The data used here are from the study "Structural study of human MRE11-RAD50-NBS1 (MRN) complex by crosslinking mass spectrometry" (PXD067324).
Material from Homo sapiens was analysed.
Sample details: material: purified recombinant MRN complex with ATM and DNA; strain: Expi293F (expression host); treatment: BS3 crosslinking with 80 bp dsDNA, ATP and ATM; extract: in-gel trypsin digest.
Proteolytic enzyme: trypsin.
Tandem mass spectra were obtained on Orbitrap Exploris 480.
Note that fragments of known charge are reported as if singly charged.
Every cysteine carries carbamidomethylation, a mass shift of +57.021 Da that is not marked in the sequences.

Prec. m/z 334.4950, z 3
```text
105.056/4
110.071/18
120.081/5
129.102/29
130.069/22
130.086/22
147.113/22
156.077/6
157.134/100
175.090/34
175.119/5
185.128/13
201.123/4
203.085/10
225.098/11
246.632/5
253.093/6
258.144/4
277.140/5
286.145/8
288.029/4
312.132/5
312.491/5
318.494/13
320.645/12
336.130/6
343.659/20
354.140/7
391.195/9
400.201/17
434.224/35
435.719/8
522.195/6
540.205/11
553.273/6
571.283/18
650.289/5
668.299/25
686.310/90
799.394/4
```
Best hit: MAIN[+0.9840]HTGEK
How sure: 99%
Other contenders: -
Elemental formula: C41H68N12O15S
Monoisotopic mass: 1000.4648 Da
Explained intensity: 86%
Backbone bonds with an ion: 6 of 8
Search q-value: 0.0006
From protein: Serine-protein kinase ATM (ATM, Q13315)
Neutral mass: 1000.463 Da
Identified fragments: {"y_1": 147.113, "y_4": 434.224, "y_5": 571.283, "y_5^2": 286.145, "y_6": 686.310, "y_6^2": 343.659, "y_7": 799.394, "y_7^2": 400.201, "y_8^2": 435.719, "b_2": 203.085, "y_1-H2O": 129.102, "y_1-NH3": 130.086, "y_2-H2O": 258.144, "y_2-NH3^2": 130.069, "y_5-H2O": 553.273, "y_5-H2O^2": 277.140, "y_6-H2O": 668.299, "y_7-H2O^2": 391.195, "a_2": 175.090, "int AI-CO": 157.134, "int AI": 185.128, "int N[+0.9840]H-CO": 225.098, "int N[+0.9840]H": 253.093, "int N[+0.9840]HT-H2O": 336.130, "int N[+0.9840]HT": 354.140, "imm. H": 110.071}